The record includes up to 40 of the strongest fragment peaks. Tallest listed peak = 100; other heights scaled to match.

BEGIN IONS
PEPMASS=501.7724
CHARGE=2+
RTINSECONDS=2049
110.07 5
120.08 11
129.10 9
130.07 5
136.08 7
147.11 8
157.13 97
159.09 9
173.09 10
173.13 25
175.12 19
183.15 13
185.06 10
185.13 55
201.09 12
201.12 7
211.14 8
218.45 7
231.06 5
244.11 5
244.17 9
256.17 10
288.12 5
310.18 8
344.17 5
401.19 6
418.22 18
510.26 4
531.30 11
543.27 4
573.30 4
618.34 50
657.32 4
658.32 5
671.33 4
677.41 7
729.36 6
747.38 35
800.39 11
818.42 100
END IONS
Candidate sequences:
* ALAESLGWR: 99%
Modifications: none
Formula: C45H71N13O13
Share of listed intensity explained: 76%
Cleavages seen: 6 of 8
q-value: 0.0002
Fragment matches: 175.12 -> y1 | 418.22 -> y3 | 531.30 -> y4 | 618.34 -> y5 | 747.38 -> y6 | 818.42 -> y7 | 185.13 -> b2 | 256.17 -> b3 | 344.17 -> y2-NH3 | 401.19 -> y3-NH3 | 729.36 -> y6-H2O | 157.13 -> a2 | 173.09 -> internal AE-CO | 173.13 -> internal SL-CO | 201.09 -> internal AE | 201.12 -> internal SL | 244.11 -> internal GW | 288.12 -> internal AES | 159.09 -> W immonium

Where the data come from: The protein sample was treated with trypsin for digestion. Spectra from Q Exactive.